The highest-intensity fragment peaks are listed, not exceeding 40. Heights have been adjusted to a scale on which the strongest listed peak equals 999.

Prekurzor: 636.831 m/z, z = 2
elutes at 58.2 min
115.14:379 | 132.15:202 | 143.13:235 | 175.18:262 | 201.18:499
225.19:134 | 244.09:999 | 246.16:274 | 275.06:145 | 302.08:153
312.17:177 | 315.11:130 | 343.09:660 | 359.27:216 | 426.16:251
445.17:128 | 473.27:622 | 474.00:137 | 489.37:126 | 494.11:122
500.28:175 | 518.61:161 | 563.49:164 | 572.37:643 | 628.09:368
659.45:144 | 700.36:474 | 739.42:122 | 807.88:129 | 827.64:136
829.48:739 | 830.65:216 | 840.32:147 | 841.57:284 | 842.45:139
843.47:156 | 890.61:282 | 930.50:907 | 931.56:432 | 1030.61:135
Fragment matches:
175.18: y1
246.16: y2
359.27: y3
473.27: y4
572.37: y5
700.36: y6
829.48: y7
930.50: y8
115.14: b1
244.09: b2
343.09: b3
426.16: b4-H2O
315.11: a3
628.09: p-H2O^2
830.65: y7 isotope
931.56: y8 isotope
Assignment: (carb)-AEVTEQVNLAR
Posterior probability: 85%
Mods: carbamylation on the N-terminus; Elemental formula: C52H89N17O20; Calculated mass: 1271.6470 Da; Matched intensity: 64%; Backbone bonds with an ion: 10 of 10; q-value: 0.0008

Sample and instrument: Source species: Methylorubrum extorquens PA1. The sample: strain: PA1; material: bacterial cells; setting: in planta (Arabidopsis thaliana phyllosphere). Digestion enzyme: trypsin. Precursors were fragmented using HCD; instrument: Orbitrap Fusion. Fragment masses are of low resolution, good to about 0.5 m/z.